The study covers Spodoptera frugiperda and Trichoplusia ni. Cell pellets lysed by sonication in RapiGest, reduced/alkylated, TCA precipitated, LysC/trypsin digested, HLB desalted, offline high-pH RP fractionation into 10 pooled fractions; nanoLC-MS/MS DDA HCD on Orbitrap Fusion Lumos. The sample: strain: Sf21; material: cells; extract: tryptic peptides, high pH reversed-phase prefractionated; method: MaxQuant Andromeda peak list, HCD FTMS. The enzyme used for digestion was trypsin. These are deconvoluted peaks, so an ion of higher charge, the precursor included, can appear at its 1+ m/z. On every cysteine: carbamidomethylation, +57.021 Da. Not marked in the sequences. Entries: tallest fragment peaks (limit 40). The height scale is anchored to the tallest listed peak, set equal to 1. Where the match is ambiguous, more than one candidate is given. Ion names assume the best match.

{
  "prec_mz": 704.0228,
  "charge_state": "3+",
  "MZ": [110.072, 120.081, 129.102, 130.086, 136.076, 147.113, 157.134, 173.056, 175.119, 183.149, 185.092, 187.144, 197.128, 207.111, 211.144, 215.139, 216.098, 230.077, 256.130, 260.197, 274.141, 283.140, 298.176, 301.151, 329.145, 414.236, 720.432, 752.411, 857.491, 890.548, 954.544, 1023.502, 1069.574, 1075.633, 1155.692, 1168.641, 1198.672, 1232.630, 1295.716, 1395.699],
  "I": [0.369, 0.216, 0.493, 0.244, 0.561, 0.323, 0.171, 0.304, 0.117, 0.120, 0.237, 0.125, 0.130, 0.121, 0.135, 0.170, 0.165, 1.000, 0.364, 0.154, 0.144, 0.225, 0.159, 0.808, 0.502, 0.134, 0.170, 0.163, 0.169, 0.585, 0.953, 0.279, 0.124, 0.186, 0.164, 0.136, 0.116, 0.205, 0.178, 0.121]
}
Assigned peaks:
ion	m/z
y1	147.113
y2	260.197
y3 2+	187.144
y6	720.432
y7	857.491
y8	954.544
y9	1069.574
y10	1232.630
y11	1395.699
b2	173.056
b3	230.077
b4	329.145
y1-H2O	129.102
y1-NH3	130.086
y8-CH4SO	890.548
y10-CH4SO	1168.641
a4	301.151
IT-H2O internal	197.128
IT internal	215.139
TTA-H2O internal	256.130
TTA internal	274.141
imm. H	110.072
imm. Y	136.076
Match: N(deam)GGVITTAYYDPHSLM(ox)LLK
Confidence in the match: 0.95
Chemical formula: C95H148N22O30S
Calculated monoisotopic mass: 2109.0452 Da
Precursor mass error: +0.6 ppm
Explained intensity: 74%
Backbone bonds with an ion: 12 of 18
Taxon: Spodoptera frugiperda
Measured neutral mass: 2109.047 Da